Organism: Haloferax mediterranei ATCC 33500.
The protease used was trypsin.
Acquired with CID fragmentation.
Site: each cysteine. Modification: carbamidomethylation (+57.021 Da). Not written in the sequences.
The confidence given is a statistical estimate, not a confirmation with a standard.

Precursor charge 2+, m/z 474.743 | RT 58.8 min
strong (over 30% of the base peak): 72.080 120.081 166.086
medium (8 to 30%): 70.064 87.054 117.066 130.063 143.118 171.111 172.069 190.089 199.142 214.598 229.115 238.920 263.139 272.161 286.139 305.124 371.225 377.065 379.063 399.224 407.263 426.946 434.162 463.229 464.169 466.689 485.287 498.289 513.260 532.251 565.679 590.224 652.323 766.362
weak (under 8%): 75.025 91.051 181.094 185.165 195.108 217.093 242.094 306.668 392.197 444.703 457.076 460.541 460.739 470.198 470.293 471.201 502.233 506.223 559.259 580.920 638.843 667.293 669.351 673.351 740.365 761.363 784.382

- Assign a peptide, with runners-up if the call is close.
  VADIVNGNF
How sure: 99%
Not ruled out: none

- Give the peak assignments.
  immonium F = 120.081, immonium V = 72.080, y1+ = 166.086, b4+ = 399.224, a2+ = 143.118, b2+ = 171.111, b3+ = 286.139, b5+ = 498.289, int. DI = 229.115, immonium N = 87.054, b8-NH3+ = 766.362, y4-NH3+ = 434.162, b7-NH3+ = 652.323, a4+ = 371.225, b7+ = 669.351, a5+ = 470.293

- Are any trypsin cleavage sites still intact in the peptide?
  No.

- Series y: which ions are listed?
  y1.